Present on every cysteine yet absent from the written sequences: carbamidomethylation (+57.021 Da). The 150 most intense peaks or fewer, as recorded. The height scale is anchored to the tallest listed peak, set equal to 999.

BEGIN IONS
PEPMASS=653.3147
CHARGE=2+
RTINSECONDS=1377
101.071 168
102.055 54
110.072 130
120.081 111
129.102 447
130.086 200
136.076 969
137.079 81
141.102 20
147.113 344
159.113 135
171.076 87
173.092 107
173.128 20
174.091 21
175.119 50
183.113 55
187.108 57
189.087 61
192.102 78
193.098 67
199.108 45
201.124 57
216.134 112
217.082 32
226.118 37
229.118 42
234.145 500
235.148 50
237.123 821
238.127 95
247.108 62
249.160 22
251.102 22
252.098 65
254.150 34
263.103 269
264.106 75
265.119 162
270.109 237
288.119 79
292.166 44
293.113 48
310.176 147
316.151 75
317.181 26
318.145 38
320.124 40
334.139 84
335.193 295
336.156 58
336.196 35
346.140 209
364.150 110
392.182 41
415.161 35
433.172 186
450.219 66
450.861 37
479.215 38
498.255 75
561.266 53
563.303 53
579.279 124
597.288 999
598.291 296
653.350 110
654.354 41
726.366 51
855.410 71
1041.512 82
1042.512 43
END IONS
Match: TYSVEYLDTSK
Certainty: almost certain
Modified residues: none; Theoretical neutral mass: 1304.6136 Da; Bonds covered: 8 of 10; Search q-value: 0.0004; Protein match: Phosphatidylcholine-sterol acyltransferase (LCAT, F6ZJP9); Species: Equus caballus; Measured neutral mass: 1304.615 Da
Explained peaks: 102.06 E immonium | 129.10 y1-H2O | 130.09 y1-NH3 | 136.08 Y immonium | 137.08 Y immonium isotope | 147.11 y1 | 159.11 internal-SV-CO | 171.08 internal-TS-H2O | 187.11 internal-SV | 189.09 internal-TS | 201.12 internal-VE-CO | 216.13 y2-H2O | 217.08 internal-DT | 229.12 internal-VE | 234.15 y2 | 235.15 y2 isotope | 237.12 a2 | 238.13 a2 isotope | 247.11 b2-H2O | 251.10 internal-YS | 265.12 b2 | 293.11 internal-EY | 316.15 internal-SVE | 317.18 y3-H2O | 334.14 b3-H2O | 335.19 y3 | 336.20 y3 isotope | 392.18 internal-VEY | 450.22 y4 | 479.22 internal-YSVE | 563.30 y5 | 726.37 y6 | 855.41 y7 | 1041.51 y9 | 1042.51 y9 isotope

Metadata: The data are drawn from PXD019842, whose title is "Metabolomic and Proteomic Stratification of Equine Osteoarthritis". The sample under study is from Equus caballus. Conditions of this sample: material: synovial fluid; extract: ProteoMiner depleted. Cleaved with trypsin. MS instrument: Q Exactive.